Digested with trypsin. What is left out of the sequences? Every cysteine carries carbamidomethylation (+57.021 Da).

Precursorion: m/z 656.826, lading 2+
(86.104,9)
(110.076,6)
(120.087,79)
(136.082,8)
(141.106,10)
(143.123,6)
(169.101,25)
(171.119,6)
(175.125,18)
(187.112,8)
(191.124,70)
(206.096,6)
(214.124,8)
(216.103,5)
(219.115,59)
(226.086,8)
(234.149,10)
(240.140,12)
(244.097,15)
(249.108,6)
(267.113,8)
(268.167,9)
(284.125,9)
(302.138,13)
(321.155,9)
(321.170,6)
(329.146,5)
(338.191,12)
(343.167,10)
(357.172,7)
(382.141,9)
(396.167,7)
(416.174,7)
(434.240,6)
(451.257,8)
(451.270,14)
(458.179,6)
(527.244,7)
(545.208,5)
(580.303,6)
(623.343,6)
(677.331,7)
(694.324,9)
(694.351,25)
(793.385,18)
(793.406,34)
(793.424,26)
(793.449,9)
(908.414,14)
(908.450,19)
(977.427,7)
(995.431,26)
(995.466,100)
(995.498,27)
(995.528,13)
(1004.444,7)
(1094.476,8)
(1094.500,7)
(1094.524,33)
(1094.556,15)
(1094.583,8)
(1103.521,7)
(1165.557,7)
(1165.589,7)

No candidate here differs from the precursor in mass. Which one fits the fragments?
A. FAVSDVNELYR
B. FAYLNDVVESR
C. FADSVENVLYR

A fits best. b and y ion matches: 11 for A, 4 for B and 7 for C.

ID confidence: 0.99
Peak assignments: 169.101 [int VS-18] | 175.125 [y1] | 187.112 [int VS] | 191.124 [a2] | 214.124 [int VN] | 216.103 [int NE-28] | 219.115 [b2] | 226.086 [int NE-18] | 244.097 [int NE] | 284.125 [int VSD-18] | 302.138 [int VSD] | 321.155 [y2-17] | 329.146 [int DVN] | 338.191 [y2] | 343.167 [int VNE] | 357.172 [int NEL] | 416.174 [int SDVN] | 434.240 [y3-17] | 451.270 [y3] | 580.303 [y4] | 677.331 [y5-17] | 694.351 [y5] | 793.424 [y6] | 908.450 [y7] | 995.466 [y8] | 1094.556 [y9] | 1165.589 [y10]